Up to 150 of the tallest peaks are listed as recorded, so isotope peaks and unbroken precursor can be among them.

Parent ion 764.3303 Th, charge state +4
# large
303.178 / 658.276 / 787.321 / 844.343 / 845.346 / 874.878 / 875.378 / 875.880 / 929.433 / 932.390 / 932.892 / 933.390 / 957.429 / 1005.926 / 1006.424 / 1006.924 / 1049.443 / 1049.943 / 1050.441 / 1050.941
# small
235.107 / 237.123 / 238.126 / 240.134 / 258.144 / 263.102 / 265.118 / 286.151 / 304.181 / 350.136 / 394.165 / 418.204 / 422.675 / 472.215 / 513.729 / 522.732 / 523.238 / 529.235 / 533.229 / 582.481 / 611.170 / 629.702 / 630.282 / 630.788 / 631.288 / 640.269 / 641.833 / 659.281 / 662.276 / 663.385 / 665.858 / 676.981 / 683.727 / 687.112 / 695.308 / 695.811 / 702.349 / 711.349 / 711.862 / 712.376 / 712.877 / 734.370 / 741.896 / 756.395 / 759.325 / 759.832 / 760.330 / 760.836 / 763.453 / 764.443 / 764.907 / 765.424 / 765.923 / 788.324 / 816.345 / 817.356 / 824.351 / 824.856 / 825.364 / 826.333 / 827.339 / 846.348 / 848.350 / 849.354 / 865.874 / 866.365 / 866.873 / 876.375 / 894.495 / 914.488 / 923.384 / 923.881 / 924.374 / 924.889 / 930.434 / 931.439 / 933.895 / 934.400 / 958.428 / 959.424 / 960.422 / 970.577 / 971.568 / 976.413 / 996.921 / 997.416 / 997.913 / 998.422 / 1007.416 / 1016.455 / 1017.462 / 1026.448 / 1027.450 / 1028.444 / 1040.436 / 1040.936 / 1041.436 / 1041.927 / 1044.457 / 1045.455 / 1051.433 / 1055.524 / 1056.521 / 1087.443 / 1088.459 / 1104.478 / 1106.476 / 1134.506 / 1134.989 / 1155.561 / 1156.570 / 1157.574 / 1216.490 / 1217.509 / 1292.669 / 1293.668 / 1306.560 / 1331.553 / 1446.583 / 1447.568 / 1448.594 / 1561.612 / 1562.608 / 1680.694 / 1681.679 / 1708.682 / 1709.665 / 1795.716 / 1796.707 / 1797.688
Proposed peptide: (cam)-REEGEEGISFDTEEERQQWEDDQR
P(correct): 70%
Precursor neutral mass: 3053.292 Da
Peaks accounted for: 235.107: internal SF, 240.134: internal GIS-H2O, 258.144: internal GIS, 263.102: internal FD, 265.118: b4++, 286.151: y2-NH3, 303.178: y2, 304.181: y2 isotope, 350.136: internal SFD, 394.165: b6++, 418.204: y3, 422.675: b7++, 472.215: b3, 513.729: b9-H2O++, 522.732: b9++, 523.238: b9++ isotope, 529.235: b4, 533.229: y4, 630.282: a5, 630.788: y9++, 631.288: y9++ isotope, 640.269: b5-H2O, 658.276: b5, 659.281: b5 isotope, 662.276: y5, 695.308: y10++, 695.811: y10++ isotope, 759.325: a6, 759.832: y11++, 760.330: y11++ isotope, 760.836: y11++ 2nd isotope, 787.321: b6, 788.324: b6 isotope, 816.345: a7, 824.351: y12++, 824.856: y12++ isotope, 825.364: y12++ 2nd isotope, 826.333: b7-H2O, 827.339: b7-H2O isotope, 844.343: b7, 845.346: b7 isotope, 846.348: b7 2nd isotope, 848.350: y6, 849.354: y6 isotope, 865.874: y13-H2O++, 866.365: y13-NH3++, 866.873: y13-NH3++ isotope, 874.878: y13++, 875.378: y13++ isotope, 875.880: y13++ 2nd isotope, 876.375: y13++ 3rd isotope, 923.384: y14-H2O++, 923.881: y14-NH3++, 929.433: a8, 930.434: a8 isotope, 931.439: a8 2nd isotope, 932.390: y14++, 932.892: y14++ isotope, 933.390: y14++ 2nd isotope, 933.895: y14++ 3rd isotope, 957.429: b8, 958.428: b8 isotope, 959.424: b8 2nd isotope, 960.422: b8 3rd isotope, 976.413: y7, 996.921: y15-H2O++, 997.416: y15-NH3++, 997.913: y15-NH3++ isotope, 998.422: y15-NH3++ 2nd isotope, 1005.926: y15++, 1006.424: y15++ isotope, 1006.924: y15++ 2nd isotope, 1026.448: b9-H2O, 1027.450: b9-H2O isotope, 1040.436: y16-H2O++, 1040.936: y16-NH3++, 1041.436: y16-NH3++ isotope, 1044.457: b9, 1045.455: b9 isotope, 1049.443: y16++, 1049.943: y16++ isotope, 1050.441: y16++ 2nd isotope, 1050.941: y16++ 3rd isotope, 1087.443: y8-NH3, 1104.478: y8, 1134.506: y18++, 1306.560: b11

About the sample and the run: In terms of species, the sample is from Homo sapiens. Recorded for this sample: strain: HEK293T; material: cells; treatment: paclitaxel (mitotic arrest); time: mitosis; medium: DMEM with 10% fetal bovine serum; extract: anti-FLAG immunoprecipitation, in-gel digest. The digesting enzyme was trypsin. Instrument: Q Exactive HF, HCD.